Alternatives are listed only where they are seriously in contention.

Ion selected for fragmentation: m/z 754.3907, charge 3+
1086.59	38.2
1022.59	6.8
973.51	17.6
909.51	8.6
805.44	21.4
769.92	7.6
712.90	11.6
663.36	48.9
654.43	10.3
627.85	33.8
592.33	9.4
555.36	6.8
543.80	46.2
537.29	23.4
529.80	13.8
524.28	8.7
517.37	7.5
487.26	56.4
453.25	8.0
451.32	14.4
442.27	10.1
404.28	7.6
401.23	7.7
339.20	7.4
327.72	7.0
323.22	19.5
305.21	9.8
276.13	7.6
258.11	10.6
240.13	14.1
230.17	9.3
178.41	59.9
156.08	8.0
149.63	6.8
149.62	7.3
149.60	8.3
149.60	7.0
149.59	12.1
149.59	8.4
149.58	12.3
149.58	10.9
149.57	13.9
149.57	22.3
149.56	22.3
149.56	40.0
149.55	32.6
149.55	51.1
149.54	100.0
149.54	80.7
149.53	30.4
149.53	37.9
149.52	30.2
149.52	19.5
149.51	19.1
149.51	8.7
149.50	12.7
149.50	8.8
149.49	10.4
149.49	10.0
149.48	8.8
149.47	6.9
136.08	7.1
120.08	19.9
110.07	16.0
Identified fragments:
mz,ion
442.27,b1 +(+304.21)-H
555.36,b2 +L
654.43,b3 +V
327.72,b3++
401.23,b4++ +M(+15.99)
973.51,b6 +GD
487.26,b6++
1086.59,b7 +I
543.80,b7++
592.33,b8++ +P
627.85,b9++ +A
663.36,b10++ +A
712.90,b11++ +V
769.92,b12++ +N
805.44,b13++ +A
909.51,b6-CH4SO
1022.59,b7-CH4SO
240.13,int PAA
339.20,int PAAV
453.25,int PAAVN
524.28,int PAAVNA
110.07,imm. H
120.08,imm. F
305.21,cleaved tag
Top candidate: (+304.21)-HLVM(+15.99)GDIPAAVNAFQEAAS (almost certain)
Mods: a TMTpro tag on the N-terminus and oxidation on M4; Chemical formula: C93[13C]7H158N24[15N]2O31S; Precursor mass error: +0.9 ppm; Bonds covered: 12 of 18; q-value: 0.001; Protein: Nuclear autoantigenic sperm protein (NASP, P49321); Precursor neutral mass: 2260.150 Da

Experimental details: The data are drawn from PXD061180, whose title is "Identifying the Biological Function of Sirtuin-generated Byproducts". The sample derives from Homo sapiens. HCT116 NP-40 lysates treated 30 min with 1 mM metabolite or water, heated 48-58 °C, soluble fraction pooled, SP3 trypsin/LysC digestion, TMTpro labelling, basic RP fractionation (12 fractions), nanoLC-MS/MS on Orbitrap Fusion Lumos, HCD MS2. Sample details: strain: HCT116; material: cell lysate; extract: soluble fraction after 48-58 °C heat gradient; multiplexed treatments: water control, O-acetyl-ADP-ribose, ADP-ribose, nicotinamide, NAD, AMP (1 mM each). Proteins were cut into peptides with trypsin. Setup: Orbitrap Fusion Lumos, HCD.